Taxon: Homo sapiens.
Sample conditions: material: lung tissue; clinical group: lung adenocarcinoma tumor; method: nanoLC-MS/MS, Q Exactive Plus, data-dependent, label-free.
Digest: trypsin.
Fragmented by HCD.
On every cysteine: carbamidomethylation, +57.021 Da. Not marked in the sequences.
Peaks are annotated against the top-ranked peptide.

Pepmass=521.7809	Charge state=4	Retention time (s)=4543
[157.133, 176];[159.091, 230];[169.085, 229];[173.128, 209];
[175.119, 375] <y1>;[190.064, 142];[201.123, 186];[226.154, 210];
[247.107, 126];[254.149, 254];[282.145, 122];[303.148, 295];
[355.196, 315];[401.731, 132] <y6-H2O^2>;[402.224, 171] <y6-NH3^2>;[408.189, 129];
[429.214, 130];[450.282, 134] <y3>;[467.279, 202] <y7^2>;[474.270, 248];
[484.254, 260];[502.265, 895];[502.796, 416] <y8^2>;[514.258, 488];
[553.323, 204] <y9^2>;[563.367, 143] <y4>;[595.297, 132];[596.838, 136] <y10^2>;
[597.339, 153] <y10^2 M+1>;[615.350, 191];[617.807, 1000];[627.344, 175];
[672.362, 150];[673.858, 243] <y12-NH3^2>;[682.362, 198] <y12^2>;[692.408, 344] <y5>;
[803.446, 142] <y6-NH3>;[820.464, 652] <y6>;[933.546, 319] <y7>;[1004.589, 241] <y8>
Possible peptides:
1. [Acetyl]-M[Oxidation]AVTFIGNSTAIQELFKR: 0.90
Modified residues: acetylation on the N-terminus and oxidation on M1
Bond coverage: 10 of 17
Source protein: Tubulin beta chain (TUBB, P07437)
Protein positions: 363-380
Measured neutral mass: 2083.094 Da